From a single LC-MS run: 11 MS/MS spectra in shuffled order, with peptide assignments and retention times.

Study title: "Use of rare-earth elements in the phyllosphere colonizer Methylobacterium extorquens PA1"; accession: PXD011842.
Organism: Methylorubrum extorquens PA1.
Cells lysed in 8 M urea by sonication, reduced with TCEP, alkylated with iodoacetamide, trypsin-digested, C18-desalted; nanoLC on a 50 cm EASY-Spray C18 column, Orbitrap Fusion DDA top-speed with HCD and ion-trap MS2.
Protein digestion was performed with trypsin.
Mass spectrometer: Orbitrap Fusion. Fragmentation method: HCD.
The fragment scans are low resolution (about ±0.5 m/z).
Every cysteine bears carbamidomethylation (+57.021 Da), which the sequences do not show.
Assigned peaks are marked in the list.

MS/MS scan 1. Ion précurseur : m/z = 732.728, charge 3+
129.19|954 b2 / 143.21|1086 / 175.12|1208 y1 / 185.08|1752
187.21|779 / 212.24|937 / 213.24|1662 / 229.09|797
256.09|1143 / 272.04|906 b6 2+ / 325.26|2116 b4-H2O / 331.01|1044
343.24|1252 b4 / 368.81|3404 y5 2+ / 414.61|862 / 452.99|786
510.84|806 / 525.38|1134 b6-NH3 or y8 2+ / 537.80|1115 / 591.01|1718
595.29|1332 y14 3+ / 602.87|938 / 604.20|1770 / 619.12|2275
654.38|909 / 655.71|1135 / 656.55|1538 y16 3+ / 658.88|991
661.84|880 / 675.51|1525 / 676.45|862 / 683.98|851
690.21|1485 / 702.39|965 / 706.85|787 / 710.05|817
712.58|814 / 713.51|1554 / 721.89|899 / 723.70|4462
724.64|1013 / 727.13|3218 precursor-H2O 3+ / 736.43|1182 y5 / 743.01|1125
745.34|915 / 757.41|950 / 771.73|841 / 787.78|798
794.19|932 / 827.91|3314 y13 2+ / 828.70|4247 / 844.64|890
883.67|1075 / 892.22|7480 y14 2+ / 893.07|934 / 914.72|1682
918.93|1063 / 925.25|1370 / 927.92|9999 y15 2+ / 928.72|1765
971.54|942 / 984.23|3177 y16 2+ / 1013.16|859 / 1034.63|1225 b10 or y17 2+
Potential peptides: {"GATLAKDFETIVVDYIERR": "confident, 99%"}
Elution time: 96.6 minutes

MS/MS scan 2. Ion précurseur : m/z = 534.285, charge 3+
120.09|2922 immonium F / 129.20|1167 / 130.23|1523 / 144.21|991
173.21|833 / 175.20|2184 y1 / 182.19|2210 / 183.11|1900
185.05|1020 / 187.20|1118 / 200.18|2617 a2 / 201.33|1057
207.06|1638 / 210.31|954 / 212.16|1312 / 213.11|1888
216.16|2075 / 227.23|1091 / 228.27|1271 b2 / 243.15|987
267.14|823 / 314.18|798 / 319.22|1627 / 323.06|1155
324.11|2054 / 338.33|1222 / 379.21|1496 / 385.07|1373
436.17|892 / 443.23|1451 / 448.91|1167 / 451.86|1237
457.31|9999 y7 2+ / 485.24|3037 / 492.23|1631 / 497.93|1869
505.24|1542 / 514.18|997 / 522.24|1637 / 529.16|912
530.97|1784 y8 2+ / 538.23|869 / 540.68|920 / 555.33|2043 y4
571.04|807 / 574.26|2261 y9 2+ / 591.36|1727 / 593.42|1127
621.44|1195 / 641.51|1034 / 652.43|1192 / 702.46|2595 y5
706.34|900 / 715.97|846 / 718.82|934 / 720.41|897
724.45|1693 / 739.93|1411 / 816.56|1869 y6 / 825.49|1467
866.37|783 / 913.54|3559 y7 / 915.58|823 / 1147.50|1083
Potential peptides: {"QVIISFPNFGHWR": "confident, 99%"}
Elution time: 76.8 minutes

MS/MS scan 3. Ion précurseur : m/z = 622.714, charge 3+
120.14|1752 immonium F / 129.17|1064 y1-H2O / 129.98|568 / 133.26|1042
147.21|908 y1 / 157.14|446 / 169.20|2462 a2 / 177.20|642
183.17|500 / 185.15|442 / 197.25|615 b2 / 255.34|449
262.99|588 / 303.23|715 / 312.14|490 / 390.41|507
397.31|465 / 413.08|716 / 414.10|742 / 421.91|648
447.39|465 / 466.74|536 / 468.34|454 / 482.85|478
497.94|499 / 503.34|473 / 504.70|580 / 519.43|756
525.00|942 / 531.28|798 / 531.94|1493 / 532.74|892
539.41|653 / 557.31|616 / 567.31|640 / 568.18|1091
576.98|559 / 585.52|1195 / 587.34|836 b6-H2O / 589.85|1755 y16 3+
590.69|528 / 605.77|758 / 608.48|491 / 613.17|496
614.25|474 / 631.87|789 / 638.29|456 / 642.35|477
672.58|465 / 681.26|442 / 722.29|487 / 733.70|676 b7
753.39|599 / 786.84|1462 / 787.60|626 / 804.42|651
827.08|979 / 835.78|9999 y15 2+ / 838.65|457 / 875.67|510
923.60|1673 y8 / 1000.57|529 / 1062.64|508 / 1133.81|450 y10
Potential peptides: {"VPPPLTQPLGLFAFLKK": "confident, 99%"}
Elution time: 94.0 minutes

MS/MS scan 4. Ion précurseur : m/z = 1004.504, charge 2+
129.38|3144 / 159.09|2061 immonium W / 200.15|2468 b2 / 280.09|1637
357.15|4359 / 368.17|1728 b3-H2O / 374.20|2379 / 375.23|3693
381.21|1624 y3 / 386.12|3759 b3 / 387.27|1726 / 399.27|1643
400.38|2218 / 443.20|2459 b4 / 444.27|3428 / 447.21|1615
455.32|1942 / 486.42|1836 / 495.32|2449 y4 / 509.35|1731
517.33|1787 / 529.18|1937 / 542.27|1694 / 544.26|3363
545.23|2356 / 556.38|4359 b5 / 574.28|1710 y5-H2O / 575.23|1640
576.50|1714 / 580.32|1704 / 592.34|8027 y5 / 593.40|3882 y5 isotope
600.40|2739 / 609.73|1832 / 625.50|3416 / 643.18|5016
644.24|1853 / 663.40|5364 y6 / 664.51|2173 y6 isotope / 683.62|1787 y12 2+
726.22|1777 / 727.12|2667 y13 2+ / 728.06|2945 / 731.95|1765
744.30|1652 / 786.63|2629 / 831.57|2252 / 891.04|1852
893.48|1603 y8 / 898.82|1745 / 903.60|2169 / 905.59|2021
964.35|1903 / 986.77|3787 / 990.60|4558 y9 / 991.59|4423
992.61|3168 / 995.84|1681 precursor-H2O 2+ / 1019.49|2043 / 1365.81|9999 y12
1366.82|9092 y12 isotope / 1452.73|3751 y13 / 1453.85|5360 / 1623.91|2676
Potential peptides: {"AKWGLSPDYPMVAPNYAK": "confident, 99%"}
Elution time: 63.5 minutes

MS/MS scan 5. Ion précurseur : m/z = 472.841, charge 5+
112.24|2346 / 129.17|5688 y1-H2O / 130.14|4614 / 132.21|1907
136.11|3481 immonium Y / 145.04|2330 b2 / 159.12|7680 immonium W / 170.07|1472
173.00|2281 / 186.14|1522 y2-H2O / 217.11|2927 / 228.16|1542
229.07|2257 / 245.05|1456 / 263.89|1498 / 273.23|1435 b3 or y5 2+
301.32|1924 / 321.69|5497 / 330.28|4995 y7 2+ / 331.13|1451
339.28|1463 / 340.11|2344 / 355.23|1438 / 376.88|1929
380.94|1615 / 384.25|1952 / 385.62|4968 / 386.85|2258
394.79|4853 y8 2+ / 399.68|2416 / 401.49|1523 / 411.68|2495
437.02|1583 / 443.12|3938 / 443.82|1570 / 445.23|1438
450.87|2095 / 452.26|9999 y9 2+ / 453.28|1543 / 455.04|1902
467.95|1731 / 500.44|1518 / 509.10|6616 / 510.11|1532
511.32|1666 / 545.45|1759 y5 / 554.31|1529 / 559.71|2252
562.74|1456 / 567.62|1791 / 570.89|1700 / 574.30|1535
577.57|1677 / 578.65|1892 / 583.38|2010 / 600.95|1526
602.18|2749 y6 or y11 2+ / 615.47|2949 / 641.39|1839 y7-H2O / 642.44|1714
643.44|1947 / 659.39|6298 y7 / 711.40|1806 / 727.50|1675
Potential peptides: {"SGQQVTVHYTGWLDEGGGKRGK": "confident, 99%"}
Elution time: 36.7 minutes

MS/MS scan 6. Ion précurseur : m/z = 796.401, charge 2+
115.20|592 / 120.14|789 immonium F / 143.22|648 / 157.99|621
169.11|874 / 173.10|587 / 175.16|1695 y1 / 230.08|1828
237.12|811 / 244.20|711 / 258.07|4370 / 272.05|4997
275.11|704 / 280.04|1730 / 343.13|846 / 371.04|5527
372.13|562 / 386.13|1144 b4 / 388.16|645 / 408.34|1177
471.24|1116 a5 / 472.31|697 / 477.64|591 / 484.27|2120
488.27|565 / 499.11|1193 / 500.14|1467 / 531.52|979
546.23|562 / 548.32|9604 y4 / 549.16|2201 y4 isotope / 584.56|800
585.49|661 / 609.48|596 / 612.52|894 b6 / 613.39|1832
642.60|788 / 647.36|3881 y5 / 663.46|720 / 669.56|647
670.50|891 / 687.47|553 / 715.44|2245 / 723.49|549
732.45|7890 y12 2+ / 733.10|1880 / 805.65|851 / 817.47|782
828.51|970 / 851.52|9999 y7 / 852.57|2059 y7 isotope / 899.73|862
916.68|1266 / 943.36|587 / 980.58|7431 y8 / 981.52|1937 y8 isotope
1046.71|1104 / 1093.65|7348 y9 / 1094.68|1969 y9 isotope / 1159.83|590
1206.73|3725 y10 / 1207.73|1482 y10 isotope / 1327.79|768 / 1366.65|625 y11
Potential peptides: {"GAPCILEGFVPFER": "confident, 99%"}
Elution time: 90.3 minutes

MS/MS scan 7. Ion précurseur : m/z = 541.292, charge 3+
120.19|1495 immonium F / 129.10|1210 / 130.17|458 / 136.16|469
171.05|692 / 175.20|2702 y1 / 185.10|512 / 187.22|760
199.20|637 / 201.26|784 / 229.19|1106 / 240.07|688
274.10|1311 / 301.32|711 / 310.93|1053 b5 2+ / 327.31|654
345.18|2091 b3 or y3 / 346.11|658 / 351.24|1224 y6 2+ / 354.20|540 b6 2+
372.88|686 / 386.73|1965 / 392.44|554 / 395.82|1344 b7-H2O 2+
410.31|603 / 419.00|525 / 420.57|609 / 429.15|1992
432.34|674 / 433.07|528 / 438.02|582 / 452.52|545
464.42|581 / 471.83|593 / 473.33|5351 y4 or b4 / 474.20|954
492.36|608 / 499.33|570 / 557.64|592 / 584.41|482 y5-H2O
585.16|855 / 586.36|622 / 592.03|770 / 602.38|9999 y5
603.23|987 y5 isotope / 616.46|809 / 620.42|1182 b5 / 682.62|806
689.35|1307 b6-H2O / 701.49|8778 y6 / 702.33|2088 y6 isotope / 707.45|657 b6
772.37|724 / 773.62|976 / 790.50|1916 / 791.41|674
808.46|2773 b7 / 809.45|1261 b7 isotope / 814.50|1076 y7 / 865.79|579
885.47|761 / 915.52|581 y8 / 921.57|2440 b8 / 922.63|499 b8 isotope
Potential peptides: {"KDTQFSTIVEQAVR": "confident, 99%"}
Elution time: 54.6 minutes

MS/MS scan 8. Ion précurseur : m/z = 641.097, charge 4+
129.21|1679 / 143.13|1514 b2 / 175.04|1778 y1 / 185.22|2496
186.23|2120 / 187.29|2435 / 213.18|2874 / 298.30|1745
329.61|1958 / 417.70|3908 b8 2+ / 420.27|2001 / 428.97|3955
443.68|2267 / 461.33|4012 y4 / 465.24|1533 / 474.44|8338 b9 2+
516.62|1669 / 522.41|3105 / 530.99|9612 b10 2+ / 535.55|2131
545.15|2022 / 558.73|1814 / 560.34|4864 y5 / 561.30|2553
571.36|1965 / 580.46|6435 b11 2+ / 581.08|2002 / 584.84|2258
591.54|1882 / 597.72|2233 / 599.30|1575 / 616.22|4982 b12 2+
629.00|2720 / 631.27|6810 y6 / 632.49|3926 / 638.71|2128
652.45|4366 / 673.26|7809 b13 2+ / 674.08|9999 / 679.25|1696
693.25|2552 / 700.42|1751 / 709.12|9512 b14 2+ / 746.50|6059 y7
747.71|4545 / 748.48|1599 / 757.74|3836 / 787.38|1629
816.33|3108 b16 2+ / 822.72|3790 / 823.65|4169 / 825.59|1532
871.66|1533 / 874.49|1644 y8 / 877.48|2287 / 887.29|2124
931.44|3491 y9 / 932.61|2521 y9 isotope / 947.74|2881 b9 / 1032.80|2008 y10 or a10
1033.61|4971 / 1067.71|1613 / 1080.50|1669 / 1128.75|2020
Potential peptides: {"AATKPHEVLLVADALTGQDAVNTAR": "confident, 99%"}
Elution time: 59.6 minutes

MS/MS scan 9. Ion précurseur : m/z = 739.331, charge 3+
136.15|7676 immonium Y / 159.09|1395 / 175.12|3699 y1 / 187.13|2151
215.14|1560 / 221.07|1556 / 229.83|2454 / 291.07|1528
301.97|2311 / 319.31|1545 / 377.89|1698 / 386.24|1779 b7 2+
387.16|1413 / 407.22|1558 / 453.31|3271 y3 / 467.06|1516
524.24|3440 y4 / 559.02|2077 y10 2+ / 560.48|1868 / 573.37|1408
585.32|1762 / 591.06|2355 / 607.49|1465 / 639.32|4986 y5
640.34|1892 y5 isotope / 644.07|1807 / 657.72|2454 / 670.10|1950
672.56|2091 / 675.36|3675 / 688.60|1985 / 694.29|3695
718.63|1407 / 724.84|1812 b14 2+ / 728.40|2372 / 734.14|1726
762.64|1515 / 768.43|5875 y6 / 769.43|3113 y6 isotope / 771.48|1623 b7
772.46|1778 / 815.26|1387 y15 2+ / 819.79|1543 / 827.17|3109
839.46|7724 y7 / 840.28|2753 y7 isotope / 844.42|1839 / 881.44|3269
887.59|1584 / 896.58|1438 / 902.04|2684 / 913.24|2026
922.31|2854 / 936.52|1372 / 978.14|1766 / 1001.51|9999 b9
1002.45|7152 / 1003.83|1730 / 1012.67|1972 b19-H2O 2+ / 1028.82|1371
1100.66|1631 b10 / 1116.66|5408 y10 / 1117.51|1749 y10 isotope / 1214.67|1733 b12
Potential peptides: {"DTVRDIADDVGGYAEDAYDR": "confident, 99%"}
Elution time: 74.7 minutes

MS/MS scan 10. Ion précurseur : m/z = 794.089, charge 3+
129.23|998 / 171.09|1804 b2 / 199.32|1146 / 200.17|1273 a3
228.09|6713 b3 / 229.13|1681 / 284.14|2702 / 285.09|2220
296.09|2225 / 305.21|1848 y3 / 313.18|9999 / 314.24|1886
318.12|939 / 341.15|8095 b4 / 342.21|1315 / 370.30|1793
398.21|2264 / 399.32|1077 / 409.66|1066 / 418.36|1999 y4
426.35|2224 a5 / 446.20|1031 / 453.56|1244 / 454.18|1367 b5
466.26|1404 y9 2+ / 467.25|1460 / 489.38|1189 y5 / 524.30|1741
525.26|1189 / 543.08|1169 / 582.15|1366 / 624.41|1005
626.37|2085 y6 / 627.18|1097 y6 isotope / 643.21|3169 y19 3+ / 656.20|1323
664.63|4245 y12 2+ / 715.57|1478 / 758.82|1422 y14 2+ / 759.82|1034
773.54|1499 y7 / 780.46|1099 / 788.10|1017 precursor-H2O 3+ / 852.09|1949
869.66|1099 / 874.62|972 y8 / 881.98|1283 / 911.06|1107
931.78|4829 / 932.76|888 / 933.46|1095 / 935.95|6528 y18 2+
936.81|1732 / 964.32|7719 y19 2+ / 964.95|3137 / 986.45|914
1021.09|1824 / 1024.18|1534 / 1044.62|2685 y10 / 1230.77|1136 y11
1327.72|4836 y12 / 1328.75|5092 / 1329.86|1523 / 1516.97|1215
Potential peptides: {"IGGLIGPAGEGMPWLGTFHAIGTK": "confident, 99%"}
Elution time: 90.4 minutes

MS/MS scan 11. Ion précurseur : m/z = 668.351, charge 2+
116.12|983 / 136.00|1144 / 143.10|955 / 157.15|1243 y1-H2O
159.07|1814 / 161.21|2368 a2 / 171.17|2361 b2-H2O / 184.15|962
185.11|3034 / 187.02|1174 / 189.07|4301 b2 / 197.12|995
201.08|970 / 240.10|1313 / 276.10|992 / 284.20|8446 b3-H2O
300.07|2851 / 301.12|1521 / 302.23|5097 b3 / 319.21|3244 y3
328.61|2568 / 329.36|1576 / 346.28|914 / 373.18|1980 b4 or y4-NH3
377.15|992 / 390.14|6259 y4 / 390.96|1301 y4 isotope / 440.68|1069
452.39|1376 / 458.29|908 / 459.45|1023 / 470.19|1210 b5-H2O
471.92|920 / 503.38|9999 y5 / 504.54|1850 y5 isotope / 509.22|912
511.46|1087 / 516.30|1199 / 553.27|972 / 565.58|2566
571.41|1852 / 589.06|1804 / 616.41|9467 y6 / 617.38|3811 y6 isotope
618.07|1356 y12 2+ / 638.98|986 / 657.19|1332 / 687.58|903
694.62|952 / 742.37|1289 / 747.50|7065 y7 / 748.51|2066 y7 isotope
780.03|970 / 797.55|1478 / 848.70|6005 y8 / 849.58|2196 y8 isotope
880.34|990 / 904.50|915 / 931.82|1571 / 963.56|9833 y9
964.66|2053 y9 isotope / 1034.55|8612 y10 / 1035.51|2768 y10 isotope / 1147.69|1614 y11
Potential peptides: {"TSLADTMIIASGR": "confident, 99%"}
Elution time: 63.9 minutes